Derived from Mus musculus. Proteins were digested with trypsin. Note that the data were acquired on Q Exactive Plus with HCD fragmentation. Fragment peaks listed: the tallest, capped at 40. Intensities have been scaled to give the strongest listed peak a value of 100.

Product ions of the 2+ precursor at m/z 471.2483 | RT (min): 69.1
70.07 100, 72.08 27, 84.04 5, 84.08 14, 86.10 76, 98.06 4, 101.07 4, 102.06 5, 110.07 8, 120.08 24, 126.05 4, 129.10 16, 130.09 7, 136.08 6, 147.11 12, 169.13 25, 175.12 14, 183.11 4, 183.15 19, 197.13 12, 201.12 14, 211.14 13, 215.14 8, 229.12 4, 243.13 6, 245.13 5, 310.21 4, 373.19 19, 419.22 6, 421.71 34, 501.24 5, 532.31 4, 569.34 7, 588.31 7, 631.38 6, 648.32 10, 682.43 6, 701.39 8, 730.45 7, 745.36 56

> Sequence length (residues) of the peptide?
7 residues in total.

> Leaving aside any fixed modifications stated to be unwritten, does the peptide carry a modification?
Negative.

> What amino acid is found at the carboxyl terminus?
R, that is, arginine.

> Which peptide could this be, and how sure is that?
VPPFYYR, 0.98

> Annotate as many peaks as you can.
70.07 [imm. P], 745.36 [y5+], 421.71 [y6++], 72.08 [imm. V], 169.13 [a2+], 120.08 [imm. F], 373.19 [y5++], 175.12 [y1+], 197.13 [b2+], 648.32 [y4+], 136.08 [imm. Y], 501.24 [y3+], 245.13 [internal PF]

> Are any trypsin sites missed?
There are none.

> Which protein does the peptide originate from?
ArfGAP with dual PH domains 1 (Adap1, E9PY16), residues 89 to 95.